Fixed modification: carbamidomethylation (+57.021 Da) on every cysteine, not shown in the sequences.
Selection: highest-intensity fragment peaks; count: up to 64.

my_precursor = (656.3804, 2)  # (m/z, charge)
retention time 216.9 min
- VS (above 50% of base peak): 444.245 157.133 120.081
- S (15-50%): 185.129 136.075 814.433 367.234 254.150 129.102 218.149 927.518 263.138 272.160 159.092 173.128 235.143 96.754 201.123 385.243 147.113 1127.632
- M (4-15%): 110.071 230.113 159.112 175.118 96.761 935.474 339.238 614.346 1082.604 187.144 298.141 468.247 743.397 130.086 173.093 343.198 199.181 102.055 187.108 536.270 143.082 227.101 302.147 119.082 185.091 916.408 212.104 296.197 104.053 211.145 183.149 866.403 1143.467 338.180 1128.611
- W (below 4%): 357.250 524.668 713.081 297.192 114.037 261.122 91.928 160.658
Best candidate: AISIIAEGIPEAK - very high
Elemental formula: C59H102N14O19
Monoisotopic mass: 1310.7446 Da
Precursor mass error: +1.3 ppm
Share of listed intensity explained: 57%
Bonds covered: 9 of 12
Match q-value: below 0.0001
Peak assignments:
immonium E 102.06
y1-18 129.10
y1-17 130.09
y1 147.11
a2 157.13
internal IP-28 183.15
b2 185.13
y2-17 201.12
internal IP 211.15
y2 218.15
internal PE 227.10
b3-18 254.15
b3 272.16
internal PEA 298.14
a4 357.25
b4-18 367.23
b4 385.24
y4 444.25
y6 614.35
y7 743.40
y8 814.43
y9 927.52
y11 1127.63

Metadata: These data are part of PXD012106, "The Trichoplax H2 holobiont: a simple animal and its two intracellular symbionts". The biological source of the sample is Trichoplax sp. H2. FASP digestion of pooled Trichoplax (10 or 30 animals), 0.8-3 ug peptide, nanoLC 75 cm C18 column with 460 min gradient, Q Exactive Plus. Sample conditions: material: whole animals. Protein cleavage by trypsin. Fragmentation mode: HCD.